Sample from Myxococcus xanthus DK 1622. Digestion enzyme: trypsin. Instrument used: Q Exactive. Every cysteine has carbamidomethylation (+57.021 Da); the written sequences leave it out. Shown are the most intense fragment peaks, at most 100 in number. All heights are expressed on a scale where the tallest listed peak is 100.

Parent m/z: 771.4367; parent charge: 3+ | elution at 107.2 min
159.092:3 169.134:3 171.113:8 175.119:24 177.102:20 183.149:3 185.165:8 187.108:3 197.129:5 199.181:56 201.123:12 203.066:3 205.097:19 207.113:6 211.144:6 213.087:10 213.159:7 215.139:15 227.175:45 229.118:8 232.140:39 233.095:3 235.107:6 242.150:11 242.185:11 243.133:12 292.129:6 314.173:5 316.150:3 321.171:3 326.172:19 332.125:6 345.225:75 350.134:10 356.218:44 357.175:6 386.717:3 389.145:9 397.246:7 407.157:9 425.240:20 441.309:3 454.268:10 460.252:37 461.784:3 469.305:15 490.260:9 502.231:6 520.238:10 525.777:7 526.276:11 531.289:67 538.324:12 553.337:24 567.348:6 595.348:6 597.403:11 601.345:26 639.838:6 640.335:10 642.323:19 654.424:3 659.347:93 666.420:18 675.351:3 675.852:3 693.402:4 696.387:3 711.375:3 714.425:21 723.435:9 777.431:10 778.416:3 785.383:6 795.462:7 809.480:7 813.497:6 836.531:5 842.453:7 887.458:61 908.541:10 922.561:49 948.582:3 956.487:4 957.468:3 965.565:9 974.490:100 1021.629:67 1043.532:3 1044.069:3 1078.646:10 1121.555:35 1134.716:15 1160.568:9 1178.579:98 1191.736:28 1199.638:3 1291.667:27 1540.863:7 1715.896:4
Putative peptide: ILELKPDLVLGFSDLQADIGR
Reliability: 99%
Other candidates: none in contention
Elemental formula: C105H174N26O32
Theoretical neutral mass: 2311.2787 Da
Precursor error: +4.1 ppm
Matched intensity: 81%
Bond coverage: 18 of 20
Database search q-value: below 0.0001
Protein match: ABC transporter, periplasmic substrate-binding protein (MXAN_6042, Q1CZJ6)
Protein positions: 69-89
Taxon: Myxococcus xanthus
Precursor neutral mass: 2311.288 Da
Stretches of unproven order: P6-D7
Assignments: 974.490 (y9) | 1178.579 (y11) | 659.347 (y6) | 345.225 (y3) | 1021.629 (b9) | 531.289 (y5) | 887.458 (y8) | 199.181 (a2) | 922.561 (b8) | 227.175 (b2) | 356.218 (b3) | 232.140 (y2) | 460.252 (y4) | 1121.555 (y10) | 1191.736 (b11) | 1291.667 (y12) | 175.119 (y1) | 425.240 (internal PDLV) | 177.102 (internal GF-CO) | 642.323 (y6-NH3) | 205.097 (internal GF) | 326.172 (internal PDL) | 469.305 (b4) | 215.139 (internal LE-CO) | 1134.716 (b10) | 201.123 (internal DL-CO) | 538.324 (internal PDLVL) | 243.133 (internal LE) | 242.150 (internal LQ) | 242.185 (internal LK) | 597.403 (b5) | 350.134 (internal FSD) | 213.087 (internal PD) | 454.268 (internal LKPD) | 407.157 (internal GFSD) | 1160.568 (y11-H2O) | 229.118 (internal DL) | 185.165 (internal LV-CO) | 171.113 (internal LG) | 1540.863 (b14) | 213.159 (internal LV) | 809.480 (b7) | 235.107 (internal FS) | 595.348 (internal PDLVLG) | 332.125 (internal FSD-H2O) | 207.113 (internal FS-CO) | 292.129 (internal GFS) | 357.175 (internal DLQ) | 1715.896 (y16) | 956.487 (y9-H2O) | 441.309 (a4) | 461.784 (b8^2+) | 316.150 (internal SDL) | 203.066 (internal SD) | 321.171 (y6-H2O^2+) | 957.468 (y9-NH3) | 386.717 (y7^2+)